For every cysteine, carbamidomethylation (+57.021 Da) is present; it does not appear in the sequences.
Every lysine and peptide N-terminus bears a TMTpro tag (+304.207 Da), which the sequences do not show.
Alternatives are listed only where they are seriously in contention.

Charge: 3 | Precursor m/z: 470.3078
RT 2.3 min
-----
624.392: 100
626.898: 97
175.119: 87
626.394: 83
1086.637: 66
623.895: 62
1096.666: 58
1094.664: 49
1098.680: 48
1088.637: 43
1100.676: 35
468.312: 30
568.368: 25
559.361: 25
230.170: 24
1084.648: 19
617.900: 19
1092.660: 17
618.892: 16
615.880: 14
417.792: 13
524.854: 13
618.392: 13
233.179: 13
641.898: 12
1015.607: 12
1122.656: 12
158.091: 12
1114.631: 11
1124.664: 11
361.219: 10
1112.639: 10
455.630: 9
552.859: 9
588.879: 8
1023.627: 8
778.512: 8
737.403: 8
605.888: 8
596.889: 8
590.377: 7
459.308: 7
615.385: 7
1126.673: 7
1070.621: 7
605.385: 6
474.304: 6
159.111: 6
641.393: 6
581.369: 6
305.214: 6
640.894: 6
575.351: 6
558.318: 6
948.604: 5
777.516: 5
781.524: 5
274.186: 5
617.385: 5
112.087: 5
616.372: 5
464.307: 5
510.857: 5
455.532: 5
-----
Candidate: PKTISVR
Match probability: 99%
Next best: none in contention
PTMs: only the fixed ones | Elemental formula: C51[13C]14H115N13[15N]4O16 | Calculated monoisotopic mass: 1407.9059 Da | Error: -3.1 ppm | Bond coverage: 5 of 6 | Source protein: Moesin (MSN, P26038) | Location: 2-8 | Organism: Homo sapiens | Precursor neutral mass: 1407.902 Da
Annotation:
112.087	imm R-NH3
158.091	y1-NH3
175.119	y1
274.186	y2
305.214	whole tag
361.219	y3
417.792	b2^2
459.308	b3-H2O^2
464.307	precursor-H2O^3
468.312	b3^2
474.304	y4
524.854	b4^2
558.318	y5-NH3
559.361	b5-H2O^2
568.368	b5^2
575.351	y5
617.900	b6^2

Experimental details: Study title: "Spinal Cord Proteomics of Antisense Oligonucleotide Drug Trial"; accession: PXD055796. In terms of species, the sample is from Homo sapiens. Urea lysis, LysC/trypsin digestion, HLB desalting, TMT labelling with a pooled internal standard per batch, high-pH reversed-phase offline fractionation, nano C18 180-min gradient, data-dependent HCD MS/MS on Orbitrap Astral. Recorded for this sample: run type: fraction series; material: spinal cord tissue; extract: high-pH reversed-phase peptide fraction; fraction: 28. The sample was digested using trypsin. The measurements used Orbitrap Astral as the mass spectrometer and HCD for fragmentation.